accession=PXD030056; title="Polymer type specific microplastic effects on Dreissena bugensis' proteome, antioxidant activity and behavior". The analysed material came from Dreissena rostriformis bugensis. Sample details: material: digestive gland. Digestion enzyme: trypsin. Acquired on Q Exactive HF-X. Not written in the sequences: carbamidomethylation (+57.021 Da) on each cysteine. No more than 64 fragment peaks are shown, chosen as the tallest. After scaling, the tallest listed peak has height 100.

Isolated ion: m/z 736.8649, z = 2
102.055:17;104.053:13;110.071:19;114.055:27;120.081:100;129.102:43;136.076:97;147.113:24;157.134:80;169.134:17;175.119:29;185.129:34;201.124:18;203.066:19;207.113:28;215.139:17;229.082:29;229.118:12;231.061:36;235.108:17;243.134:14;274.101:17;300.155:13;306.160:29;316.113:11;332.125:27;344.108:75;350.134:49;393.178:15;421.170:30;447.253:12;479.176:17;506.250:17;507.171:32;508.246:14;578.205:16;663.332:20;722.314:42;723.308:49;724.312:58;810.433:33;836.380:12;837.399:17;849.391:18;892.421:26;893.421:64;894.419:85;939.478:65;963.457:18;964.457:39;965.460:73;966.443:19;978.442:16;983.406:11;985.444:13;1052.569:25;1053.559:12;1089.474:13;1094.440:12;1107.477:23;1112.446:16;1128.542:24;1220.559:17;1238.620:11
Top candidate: unknown
Neutral mass: 1471.715 Da